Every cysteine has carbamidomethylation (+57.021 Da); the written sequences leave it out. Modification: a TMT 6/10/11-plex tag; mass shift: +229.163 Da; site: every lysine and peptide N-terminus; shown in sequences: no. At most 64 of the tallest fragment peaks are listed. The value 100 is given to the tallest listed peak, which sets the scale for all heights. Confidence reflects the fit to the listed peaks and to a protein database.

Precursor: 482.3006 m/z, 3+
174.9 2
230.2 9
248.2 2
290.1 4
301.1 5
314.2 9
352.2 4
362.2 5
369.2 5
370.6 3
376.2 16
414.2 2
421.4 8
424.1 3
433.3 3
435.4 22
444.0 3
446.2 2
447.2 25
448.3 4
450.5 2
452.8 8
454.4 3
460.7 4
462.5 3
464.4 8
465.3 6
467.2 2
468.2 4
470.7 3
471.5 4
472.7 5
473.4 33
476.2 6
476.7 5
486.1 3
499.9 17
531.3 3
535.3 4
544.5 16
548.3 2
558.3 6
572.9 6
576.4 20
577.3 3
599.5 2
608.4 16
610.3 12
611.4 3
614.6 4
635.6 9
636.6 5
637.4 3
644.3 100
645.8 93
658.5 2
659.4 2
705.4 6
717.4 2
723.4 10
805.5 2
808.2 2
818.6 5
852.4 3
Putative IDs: {"ALGRLEEAK": "99%"}
Modifications: only the fixed ones
Chemical formula: C58[13C]8H115N15[15N]2O18
Precursor error: -1.1 ppm
From protein: UDP-N-acetylglucosamine--peptide N-acetylglucosaminyltransferase 110 kDa subunit (Ogt, Q8CGY8)
Organism: Mus musculus
Marked peaks:
  301.1 b1
  314.2 b4++
  376.2 y1
  414.2 b2
  435.4 b6++
  447.2 y2
  448.3 y2 13C
  499.9 b7++
  535.3 b8++
  558.3 y3-H2O
  572.9 y8++
  576.4 y3
  577.3 y3 13C
  610.3 b4-NH3
  611.4 b4-NH3 13C
  705.4 y4
  723.4 b5-NH3
  818.6 y5

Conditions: Species: Mus musculus. Sample conditions: strain: C57BL/6J background; material: hippocampus; time: postnatal day 20; extract: total proteome (phospho-enrichment flow-through), high-pH reversed-phase fraction; tmt mix: 5 control and 5 Ndr1/2 double knockout hippocampi; fraction: high-pH fraction 4. Peptides were generated by digestion with trypsin. The instrument was Orbitrap Eclipse, and the fragmentation method was CID. Fragment tolerance: 0.5 m/z.